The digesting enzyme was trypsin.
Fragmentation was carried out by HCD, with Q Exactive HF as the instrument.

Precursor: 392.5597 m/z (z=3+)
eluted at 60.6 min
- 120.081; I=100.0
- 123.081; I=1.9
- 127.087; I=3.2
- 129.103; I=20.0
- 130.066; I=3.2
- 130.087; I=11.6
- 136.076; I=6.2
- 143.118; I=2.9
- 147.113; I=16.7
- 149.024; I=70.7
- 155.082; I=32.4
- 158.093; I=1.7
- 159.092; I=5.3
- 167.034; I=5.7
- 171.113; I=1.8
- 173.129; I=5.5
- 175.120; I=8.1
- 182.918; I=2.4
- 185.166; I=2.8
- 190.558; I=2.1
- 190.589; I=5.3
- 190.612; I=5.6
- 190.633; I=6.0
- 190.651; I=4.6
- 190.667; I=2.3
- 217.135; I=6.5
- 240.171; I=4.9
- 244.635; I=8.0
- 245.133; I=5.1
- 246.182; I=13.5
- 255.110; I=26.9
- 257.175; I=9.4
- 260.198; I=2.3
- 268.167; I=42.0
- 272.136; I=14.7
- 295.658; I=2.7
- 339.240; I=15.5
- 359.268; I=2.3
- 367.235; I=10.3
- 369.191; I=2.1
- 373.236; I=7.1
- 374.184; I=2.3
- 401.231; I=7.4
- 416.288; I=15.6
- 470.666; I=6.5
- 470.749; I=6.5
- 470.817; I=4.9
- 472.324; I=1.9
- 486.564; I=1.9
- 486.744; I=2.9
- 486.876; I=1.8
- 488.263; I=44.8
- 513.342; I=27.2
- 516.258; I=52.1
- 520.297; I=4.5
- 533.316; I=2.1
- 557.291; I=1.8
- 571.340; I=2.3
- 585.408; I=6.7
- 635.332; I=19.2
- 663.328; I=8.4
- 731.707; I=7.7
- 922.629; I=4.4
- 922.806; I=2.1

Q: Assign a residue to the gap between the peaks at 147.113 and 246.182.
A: The gap is 99.069, which matches valine (V), residue mass 99.068.

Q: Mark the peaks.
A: 147.113: y1 +K, 246.182: y2 +V, 359.268: y3 +L, 416.288: y4 +G, 513.342: y5 +P, 257.175: y5 2+, 272.136: b2 +DR, 369.191: b3 +P, 516.258: b4 +F, 663.328: b5 +F, 129.103: y1-H2O, 130.087: y1-NH3, 255.110: b2-NH3, 488.263: a4, 635.332: a5, 127.087: int. PG-CO, 143.118: int. GL-CO, 155.082: int. PG, 171.113: int. GL, 268.167: int. PGL, 367.235: int. PGLV, 401.231: int. RPF, 120.081: Imm-F

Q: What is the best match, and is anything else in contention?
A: DRPFFPGLVK (0.99)